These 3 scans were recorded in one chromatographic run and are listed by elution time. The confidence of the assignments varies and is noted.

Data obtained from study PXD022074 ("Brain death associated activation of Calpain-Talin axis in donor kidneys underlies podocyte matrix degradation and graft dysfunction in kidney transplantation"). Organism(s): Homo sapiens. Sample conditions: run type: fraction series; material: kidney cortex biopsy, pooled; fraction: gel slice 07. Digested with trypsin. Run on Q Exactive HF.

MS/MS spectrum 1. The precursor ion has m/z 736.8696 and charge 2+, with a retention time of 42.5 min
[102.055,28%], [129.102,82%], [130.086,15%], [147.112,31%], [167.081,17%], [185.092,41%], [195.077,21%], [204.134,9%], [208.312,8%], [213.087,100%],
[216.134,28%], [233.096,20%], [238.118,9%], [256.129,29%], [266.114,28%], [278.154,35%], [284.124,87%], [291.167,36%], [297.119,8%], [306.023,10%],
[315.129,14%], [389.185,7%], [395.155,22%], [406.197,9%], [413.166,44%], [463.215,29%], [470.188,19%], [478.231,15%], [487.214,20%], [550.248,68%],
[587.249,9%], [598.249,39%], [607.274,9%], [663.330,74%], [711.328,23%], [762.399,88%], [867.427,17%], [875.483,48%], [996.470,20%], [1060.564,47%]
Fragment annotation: 147.112 = y1 +K, 204.134 = y2 +G, 291.167 = y3 +S, 406.197 = y4 +D, 463.215 = y5 +G, 550.248 = y6 +S, 663.330 = y7 +L, 762.399 = y8 +V, 875.483 = y9 +I, 1060.564 = y11 +GQ, 213.087 = b2 +[Delta:H(2)C(2)]-EG, 284.124 = b3 +A, 413.166 = b4 +E, 470.188 = b5 +G, 598.249 = b6 +Q, 711.328 = b7 +I, 129.102 = y1-H2O, 130.086 = y1-NH3, 195.077 = b2-H2O, 266.114 = b3-H2O, 395.155 = b4-H2O, 185.092 = a2, 256.129 = a3, 297.119 = int. EGQ-H2O, 315.129 = int. EGQ, 102.055 = immonium E
Ranking:
- [Delta:H(2)C(2)]-EGAEGQIVLSGDSGK	probable
Matched intensity: 82%; Cleavages seen: 13 of 14; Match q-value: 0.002; Precursor neutral mass: 1471.725 Da

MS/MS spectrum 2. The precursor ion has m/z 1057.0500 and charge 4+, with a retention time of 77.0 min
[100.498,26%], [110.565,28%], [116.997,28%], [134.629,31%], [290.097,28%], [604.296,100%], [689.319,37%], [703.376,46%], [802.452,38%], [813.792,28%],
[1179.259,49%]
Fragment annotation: 604.296 = y7, 703.376 = y8 +V, 802.452 = y9 +V, 689.319 = b6
Ranking:
- GM[Oxidation]EELIPLVNKLQDAFSSIGQSC[Carbamidomethyl]HLDLPQIAVVGGQSAGK at M+2	uncertain
- GM[Oxidation]EELIPLVN[Deamidated]KLQDAFSSIGQSC[Carbamidomethyl]HLDLPQIAVVGGQSAGK at M+1	outside chance
A deamidated peptide is hard to tell from a heavier isotope of the unmodified one.
Precursor neutral mass: 4224.171 Da (M+2 peak)

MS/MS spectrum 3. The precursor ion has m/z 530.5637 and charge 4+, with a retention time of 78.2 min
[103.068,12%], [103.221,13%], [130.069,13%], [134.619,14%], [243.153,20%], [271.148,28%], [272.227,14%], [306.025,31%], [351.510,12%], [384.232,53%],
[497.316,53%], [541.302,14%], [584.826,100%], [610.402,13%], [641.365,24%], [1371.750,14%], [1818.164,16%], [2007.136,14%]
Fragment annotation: 584.826 = y10^2, 641.365 = y11^2 +I, 271.148 = b2 +[Delta:H(2)C(2)]-LM, 384.232 = b3 +L, 497.316 = b4 +L, 610.402 = b5 +L, 243.153 = a2
Ranking:
- [Delta:H(2)C(2)]-LMLLLEVISGERLPKPER	uncertain
Precursor neutral mass: 2118.226 Da